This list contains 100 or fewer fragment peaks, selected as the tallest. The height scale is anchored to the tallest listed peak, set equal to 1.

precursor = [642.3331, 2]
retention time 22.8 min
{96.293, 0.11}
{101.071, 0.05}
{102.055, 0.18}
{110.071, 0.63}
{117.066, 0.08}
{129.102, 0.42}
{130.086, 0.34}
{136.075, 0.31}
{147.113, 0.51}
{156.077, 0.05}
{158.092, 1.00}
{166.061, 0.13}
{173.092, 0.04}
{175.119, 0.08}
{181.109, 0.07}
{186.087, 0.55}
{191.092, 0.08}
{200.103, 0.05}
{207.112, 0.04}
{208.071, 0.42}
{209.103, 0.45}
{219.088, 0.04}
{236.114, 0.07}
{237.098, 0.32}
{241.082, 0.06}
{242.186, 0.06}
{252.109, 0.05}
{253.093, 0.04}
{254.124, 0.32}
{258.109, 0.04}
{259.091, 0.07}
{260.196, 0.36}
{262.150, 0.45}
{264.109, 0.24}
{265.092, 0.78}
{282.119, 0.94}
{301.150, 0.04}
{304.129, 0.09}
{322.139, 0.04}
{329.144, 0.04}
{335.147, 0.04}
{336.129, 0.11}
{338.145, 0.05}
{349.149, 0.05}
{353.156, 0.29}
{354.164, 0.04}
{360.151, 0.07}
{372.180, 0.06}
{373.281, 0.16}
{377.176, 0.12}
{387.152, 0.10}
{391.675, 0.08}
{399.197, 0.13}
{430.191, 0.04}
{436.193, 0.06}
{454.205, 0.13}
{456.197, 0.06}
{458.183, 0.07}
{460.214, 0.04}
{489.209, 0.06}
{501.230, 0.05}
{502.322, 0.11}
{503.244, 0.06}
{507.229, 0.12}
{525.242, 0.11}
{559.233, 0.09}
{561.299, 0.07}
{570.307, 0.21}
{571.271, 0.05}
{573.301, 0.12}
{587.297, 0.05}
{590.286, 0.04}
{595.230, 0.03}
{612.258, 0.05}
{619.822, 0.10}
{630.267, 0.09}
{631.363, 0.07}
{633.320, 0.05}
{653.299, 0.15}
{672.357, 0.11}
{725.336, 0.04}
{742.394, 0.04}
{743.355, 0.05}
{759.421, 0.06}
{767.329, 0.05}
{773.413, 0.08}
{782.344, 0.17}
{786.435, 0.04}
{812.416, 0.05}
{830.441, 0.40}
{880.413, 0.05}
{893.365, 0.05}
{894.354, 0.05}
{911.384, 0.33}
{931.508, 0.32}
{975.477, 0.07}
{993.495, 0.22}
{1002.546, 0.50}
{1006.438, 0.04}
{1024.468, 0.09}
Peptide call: [Carbamidomethyl]-SHATAQEEILK (0.80); else SH[Carbamidomethyl]ATAQEEILK (0.05)
Same sequence; the site is what is uncertain.
Precursor neutral mass: 1282.652 Da
Fragment assignments (first sequence): 101.071 [immonium Q], 102.055 [immonium E], 110.071 [immonium H], 117.066 [a1], 129.102 [y1-H2O], 130.086 [y1-NH3], 147.113 [y1], 173.092 [int(AT)], 181.109 [int(HA-CO)], 200.103 [int(AQ)], 209.103 [int(HA)], 241.082 [int(EE-H2O)], 242.186 [y2-H2O], 254.124 [a2], 258.109 [int(QE)], 259.091 [int(EE)], 260.196 [y2], 264.109 [b2-H2O], 282.119 [b2], 301.150 [int(TAQ)], 329.144 [int(AQE)], 335.147 [b3-H2O], 353.156 [b3], 373.281 [y3], 387.152 [int(QEE)], 391.675 [b7^2], 430.191 [int(TAQE)], 436.193 [b4-H2O], 454.205 [b4], 456.197 [b8^2], 502.322 [y4], 507.229 [b5-H2O], 525.242 [b5], 561.299 [y10-H2O^2], 570.307 [y10^2], 631.363 [y5], 653.299 [b6], 742.394 [y6-NH3], 759.421 [y6], 782.344 [b7], 893.365 [b8-H2O], 894.354 [b8-NH3], 911.384 [b8], 931.508 [y8], 1002.546 [y9], 1024.468 [b9]

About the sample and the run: Organism(s): Escherichia coli. Digest: trypsin. Fragmentation was carried out by HCD, with Q Exactive as the instrument.